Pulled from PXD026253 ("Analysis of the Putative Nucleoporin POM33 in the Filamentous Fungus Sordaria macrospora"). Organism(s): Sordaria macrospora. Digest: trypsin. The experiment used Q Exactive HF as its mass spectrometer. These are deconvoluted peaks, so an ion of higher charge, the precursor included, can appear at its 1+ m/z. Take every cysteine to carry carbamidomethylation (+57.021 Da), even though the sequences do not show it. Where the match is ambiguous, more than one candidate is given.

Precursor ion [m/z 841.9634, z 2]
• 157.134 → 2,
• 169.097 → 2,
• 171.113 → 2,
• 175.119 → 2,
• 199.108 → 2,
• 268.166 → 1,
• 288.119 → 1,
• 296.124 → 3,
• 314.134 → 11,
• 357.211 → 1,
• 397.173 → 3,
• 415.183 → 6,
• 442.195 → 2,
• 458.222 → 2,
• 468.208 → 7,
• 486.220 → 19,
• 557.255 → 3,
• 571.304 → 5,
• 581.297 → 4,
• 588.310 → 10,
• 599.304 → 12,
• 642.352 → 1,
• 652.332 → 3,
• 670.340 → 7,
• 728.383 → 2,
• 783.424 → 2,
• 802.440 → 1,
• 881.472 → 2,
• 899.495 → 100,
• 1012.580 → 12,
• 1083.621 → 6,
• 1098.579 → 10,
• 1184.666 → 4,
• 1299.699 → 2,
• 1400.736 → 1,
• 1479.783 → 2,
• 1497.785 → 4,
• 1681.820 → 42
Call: AIPTDTAIPTIPSAASR at M+1 90%
Modifications: none
Chemical formula: C73H124N20O25
Bond coverage: 10 of 16
Interpreted peaks:
  157.134 a2
  171.113 internal PT-CO
  175.119 y1
  199.108 internal PT
  288.119 internal DTA
  296.124 internal PTD-H2O
  314.134 internal PTD
  415.183 internal PTDT
  486.220 internal PTDTA
  571.304 a6
  581.297 b6-H2O
  588.310 y6
  599.304 b6
  652.332 b7-H2O
  670.340 b7
  783.424 b8
  802.440 y8
  899.495 y9
  1012.580 y10
  1083.621 y11
  1184.666 y12
  1299.699 y13
  1400.736 y14
  1479.783 y15-H2O
  1497.785 y15